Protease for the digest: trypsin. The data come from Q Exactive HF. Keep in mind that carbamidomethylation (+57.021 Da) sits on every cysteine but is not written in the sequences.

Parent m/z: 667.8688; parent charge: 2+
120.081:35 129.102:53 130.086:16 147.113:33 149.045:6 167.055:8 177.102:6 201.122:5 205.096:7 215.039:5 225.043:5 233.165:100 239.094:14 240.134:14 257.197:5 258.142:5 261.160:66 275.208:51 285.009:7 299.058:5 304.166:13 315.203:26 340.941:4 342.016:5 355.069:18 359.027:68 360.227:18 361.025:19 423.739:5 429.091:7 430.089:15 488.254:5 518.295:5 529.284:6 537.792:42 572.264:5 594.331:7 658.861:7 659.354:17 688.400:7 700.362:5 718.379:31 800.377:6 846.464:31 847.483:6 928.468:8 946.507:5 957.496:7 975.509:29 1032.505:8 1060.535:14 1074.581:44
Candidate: FIVEKAEQDKK
Confidence: confident
Mods: none
Molecular formula: C60H99N15O19
Calculated mass: 1333.7242 Da
Mass error: -0.8 ppm
Intensity explained: 71%
Backbone bonds with an ion: 9 of 10
Observed mass: 1333.723 Da
Stretches of unproven order: Q8-D9
Annotated peaks:
* 120.08 = immonium F
* 129.10 = y1-H2O+
* 130.09 = y1-NH3+
* 147.11 = y1+
* 233.17 = a2+
* 240.13 = int(EK-H2O)
* 257.20 = y2-H2O+
* 258.14 = int(EK)
* 261.16 = b2+
* 275.21 = y2+
* 360.23 = b3+
* 423.74 = y7++
* 488.25 = y8++
* 518.30 = y4+
* 529.28 = y9-NH3++
* 537.79 = y9++
* 594.33 = y10++
* 658.86 = precursor-H2O++
* 659.35 = precursor-NH3++
* 688.40 = b6+
* 700.36 = y6-H2O+
* 718.38 = y6+
* 846.46 = y7+
* 928.47 = b8-NH3+
* 957.50 = y8-H2O+
* 975.51 = y8+
* 1060.54 = b9+
* 1074.58 = y9+